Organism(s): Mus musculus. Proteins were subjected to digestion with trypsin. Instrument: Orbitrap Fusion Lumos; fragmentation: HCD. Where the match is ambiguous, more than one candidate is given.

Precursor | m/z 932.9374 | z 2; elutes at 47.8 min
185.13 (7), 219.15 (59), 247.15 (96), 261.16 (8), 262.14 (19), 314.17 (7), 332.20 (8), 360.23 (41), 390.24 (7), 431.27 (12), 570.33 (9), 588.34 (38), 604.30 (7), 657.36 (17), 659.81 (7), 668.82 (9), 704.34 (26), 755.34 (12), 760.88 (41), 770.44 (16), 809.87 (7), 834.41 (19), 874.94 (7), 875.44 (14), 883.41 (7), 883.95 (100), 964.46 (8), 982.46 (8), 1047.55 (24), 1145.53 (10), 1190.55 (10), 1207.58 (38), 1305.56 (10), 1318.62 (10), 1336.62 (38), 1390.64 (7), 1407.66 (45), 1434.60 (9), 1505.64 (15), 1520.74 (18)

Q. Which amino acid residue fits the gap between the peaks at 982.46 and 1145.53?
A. The distance between the peaks is 163.07, which fits the residue mass of tyrosine (Y), 163.06.

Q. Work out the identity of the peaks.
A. 262.14 y2 +DK | 390.24 y3 +K | 588.34 y5 +PT | 755.34 y6 +S[Phospho] | 982.46 y8 +NL | 1145.53 y9 +Y | 1305.56 y10 +C[Carbamidomethyl] | 1434.60 y11 +E | 1505.64 y12 +A | 809.87 y13 2+ +L | 247.15 b2 +VF | 360.23 b3 +L | 431.27 b4 +A | 883.41 b7 +EC[Carbamidomethyl]Y | 570.33 y5-H2O | 657.36 y6-H3PO4 | 770.44 y7-H3PO4 | 964.46 y8-H2O | 1047.55 y9-H3PO4 | 1207.58 y10-H3PO4 | 604.30 y10-H3PO4 2+ | 1336.62 y11-H3PO4 | 668.82 y11-H3PO4 2+ | 1407.66 y12-H3PO4 | 704.34 y12-H3PO4 2+ | 1520.74 y13-H3PO4 | 760.88 y13-H3PO4 2+ | 834.41 y14-H3PO4 2+ | 219.15 a2 | 883.95 precursor-H3PO4 2+ | 185.13 internal LA | 261.16 internal FL | 314.17 internal LAE | 332.20 internal FLA

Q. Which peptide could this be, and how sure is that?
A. VFLAEC[Carbamidomethyl]YNLS[Phospho]PTKDK (almost certain, 99%)

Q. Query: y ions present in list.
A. y2, y3, y5, y6, y8, y9, y10, y11, y12 and y13.

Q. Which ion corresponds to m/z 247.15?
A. The m/z 247.15 peak is b2, meaning the first 2 residues (VF), charge 1+.

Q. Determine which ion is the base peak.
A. The ion at m/z 883.95 is precursor-H3PO4 2+, corresponding to the whole peptide after loss of phosphoric acid.